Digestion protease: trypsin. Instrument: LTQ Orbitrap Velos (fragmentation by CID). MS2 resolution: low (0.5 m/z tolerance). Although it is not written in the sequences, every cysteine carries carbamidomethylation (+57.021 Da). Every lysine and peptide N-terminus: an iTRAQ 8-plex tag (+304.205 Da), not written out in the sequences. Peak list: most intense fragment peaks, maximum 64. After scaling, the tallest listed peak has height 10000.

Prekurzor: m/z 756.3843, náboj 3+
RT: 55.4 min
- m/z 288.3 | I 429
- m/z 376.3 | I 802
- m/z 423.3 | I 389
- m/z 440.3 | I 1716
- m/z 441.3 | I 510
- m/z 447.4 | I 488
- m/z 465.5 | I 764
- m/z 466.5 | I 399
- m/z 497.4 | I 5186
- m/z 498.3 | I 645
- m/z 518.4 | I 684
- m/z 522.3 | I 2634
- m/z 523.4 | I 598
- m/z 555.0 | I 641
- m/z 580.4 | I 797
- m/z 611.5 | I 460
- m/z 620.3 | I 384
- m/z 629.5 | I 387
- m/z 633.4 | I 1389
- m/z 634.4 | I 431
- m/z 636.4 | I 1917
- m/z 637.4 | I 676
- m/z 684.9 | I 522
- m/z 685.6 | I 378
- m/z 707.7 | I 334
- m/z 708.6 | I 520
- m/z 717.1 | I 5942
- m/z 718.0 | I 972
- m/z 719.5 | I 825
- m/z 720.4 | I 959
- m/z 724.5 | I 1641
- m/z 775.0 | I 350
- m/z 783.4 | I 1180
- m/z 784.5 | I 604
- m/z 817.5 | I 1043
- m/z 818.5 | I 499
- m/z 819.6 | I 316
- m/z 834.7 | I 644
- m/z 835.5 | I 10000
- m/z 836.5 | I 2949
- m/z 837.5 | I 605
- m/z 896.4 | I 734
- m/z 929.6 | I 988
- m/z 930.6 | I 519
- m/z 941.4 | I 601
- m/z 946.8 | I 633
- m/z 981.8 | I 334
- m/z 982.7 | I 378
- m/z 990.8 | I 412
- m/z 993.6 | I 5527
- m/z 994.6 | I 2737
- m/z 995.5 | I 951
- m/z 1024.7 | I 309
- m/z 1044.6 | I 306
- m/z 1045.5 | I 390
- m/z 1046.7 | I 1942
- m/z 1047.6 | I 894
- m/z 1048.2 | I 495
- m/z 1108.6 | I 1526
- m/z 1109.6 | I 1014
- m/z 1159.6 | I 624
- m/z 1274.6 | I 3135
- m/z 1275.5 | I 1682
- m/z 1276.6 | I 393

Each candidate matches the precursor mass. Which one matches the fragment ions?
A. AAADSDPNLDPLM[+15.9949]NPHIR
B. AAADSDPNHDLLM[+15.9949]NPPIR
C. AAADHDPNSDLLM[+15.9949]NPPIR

Option A.

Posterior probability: 0.99
Matched peaks:
288.3 → y2
522.3 → y4
636.4 → y5
783.4 → y6
993.6 → y8
497.4 → y8(2+)
1108.6 → y9
555.0 → y9(2+)
611.5 → y10(2+)
717.1 → y12(2+)
376.3 → b1
447.4 → b2
518.4 → b3
633.4 → b4
720.4 → b5
835.5 → b6
1046.7 → b8
1159.6 → b9
580.4 → b9(2+)
1274.6 → b10
990.8 → b16(2+)
817.5 → b6-H2O
523.4 → y4 isotope
634.4 → b4 isotope
637.4 → y5 isotope
784.5 → y6 isotope
818.5 → b6-H2O isotope
836.5 → b6 isotope
994.6 → y8 isotope
1047.6 → b8 isotope
1109.6 → y9 isotope
1275.5 → b10 isotope